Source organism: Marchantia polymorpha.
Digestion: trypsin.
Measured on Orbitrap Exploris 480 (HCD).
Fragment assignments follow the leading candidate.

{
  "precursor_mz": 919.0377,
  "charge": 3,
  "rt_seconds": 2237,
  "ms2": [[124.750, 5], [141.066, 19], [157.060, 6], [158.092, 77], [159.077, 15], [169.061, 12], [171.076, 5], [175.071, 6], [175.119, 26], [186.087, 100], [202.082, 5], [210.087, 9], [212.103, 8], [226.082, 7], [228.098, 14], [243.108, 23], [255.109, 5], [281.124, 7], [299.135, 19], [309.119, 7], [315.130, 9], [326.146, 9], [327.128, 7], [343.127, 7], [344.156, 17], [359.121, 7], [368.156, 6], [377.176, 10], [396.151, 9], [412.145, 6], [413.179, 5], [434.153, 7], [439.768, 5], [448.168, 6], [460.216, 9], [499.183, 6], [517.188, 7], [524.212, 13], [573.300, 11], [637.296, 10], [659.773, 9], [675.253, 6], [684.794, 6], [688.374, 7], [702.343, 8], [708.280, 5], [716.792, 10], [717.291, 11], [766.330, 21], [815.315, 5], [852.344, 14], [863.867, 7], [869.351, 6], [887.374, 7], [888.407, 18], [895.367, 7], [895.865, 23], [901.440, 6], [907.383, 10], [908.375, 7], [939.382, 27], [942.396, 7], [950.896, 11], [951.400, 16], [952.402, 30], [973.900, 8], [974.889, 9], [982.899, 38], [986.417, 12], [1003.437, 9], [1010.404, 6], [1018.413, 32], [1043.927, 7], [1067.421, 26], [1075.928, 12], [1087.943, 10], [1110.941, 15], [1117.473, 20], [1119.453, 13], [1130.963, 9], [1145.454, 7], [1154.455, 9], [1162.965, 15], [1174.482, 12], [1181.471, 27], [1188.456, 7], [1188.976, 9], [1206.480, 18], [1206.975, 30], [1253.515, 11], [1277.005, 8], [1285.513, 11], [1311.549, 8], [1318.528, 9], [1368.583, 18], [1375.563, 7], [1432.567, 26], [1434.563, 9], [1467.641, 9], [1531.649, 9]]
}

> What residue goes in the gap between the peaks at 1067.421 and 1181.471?
The distance between the peaks is 114.050, which fits the residue mass of asparagine (N), 114.043.

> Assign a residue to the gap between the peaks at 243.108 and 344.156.
Gap of 101.048 observed, consistent with residue mass 101.048 for threonine (T).

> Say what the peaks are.
141.066 = internal GT-18, 157.060 = internal SS-18, 158.092 = a2, 159.077 = internal GT, 169.061 = b2-17, 175.071 = internal SS, 175.119 = y1, 186.087 = b2, 226.082 = b3-17, 243.108 = b3, 326.146 = b4-18, 327.128 = b4-17, 344.156 = b4, 377.176 = y3, 413.179 = b5-18, 460.216 = y4-64, 524.212 = y4, 573.300 = y5-64, 637.296 = y5, 659.773 = y11^2, 684.794 = y13-64^2, 702.343 = y6-64, 708.280 = y13-17^2, 716.792 = y13^2, 717.291 = y13^2+i, 766.330 = y6, 815.315 = y15-17^2, 852.344 = y16^2, 863.867 = y17-64^2, 888.407 = y8-64, 895.865 = y17^2, 907.383 = y18-64^2, 939.382 = y18^2, 950.896 = y19-64^2, 951.400 = y19-64^2+i, 952.402 = y8, 973.900 = y19-18^2, 982.899 = y19^2, 986.417 = y20-64^2, 1003.437 = y9-64, 1018.413 = y20^2, 1043.927 = y21-64^2, 1067.421 = y9, 1075.928 = y21^2, 1110.941 = y22-17^2, 1117.473 = y10-64, 1119.453 = y22^2, 1130.963 = y23-64^2, 1154.455 = y23-17^2, 1162.965 = y23^2, 1174.482 = y24-64^2, 1181.471 = y10, 1206.480 = y24^2, 1206.975 = y24^2+i, 1253.515 = y26-64^2, 1277.005 = y26-17^2, 1285.513 = y26^2, 1311.549 = y12-64, 1318.528 = y11, 1368.583 = y13-64, 1375.563 = y12, 1432.567 = y13, 1467.641 = y14-64, 1531.649 = y14

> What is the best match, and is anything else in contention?
- NAGTSSSDASSSGDVGGHNDGEELM[+15.9949]SDR	confident

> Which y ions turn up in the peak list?
y1, y3, y4, y5, y6, y8, y9, y10, y11, y12, y13, y14, y16, y17, y18, y19, y20, y21, y22, y23, y24 and y26.

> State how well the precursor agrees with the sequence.
Expected m/z 919.0375; deviation +0.2 ppm.